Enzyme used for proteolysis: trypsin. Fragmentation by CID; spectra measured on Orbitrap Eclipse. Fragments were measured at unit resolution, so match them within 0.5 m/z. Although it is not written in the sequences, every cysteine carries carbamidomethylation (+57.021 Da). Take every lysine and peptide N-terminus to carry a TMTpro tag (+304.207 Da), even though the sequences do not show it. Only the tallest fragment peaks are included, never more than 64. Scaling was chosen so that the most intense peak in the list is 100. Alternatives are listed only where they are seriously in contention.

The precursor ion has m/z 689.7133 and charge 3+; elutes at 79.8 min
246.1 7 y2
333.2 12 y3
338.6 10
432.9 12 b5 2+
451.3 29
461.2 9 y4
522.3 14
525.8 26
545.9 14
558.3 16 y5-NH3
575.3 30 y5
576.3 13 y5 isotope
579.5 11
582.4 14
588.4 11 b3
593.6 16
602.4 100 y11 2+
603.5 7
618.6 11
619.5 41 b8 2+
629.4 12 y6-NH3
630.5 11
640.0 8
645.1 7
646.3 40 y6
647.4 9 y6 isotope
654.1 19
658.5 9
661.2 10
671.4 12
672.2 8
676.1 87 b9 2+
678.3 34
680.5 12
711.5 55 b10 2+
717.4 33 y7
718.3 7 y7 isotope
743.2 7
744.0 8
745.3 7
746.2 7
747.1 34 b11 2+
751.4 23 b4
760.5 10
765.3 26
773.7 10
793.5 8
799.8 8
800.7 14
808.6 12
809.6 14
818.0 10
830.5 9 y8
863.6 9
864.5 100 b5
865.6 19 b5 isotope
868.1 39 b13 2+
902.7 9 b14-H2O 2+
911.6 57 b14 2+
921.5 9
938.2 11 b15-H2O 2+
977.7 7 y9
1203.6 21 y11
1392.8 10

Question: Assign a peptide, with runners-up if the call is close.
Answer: PSVYIPEFIAANQSAR
Assignment confidence: 0.99

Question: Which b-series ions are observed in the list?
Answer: b3, b4, b5, b8, b9, b10, b11, b13 and b14.

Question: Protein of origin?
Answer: Inositol-3-phosphate synthase 1 (ISYNA1, Q9NPH2), residues 176 to 191.

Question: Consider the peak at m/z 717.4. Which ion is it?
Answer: You are looking at y7 at m/z 717.4, which corresponds to the last 7 residues (AANQSAR), charge 1+.

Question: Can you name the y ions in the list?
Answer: y2, y3, y4, y5, y6, y7, y8, y9 and y11.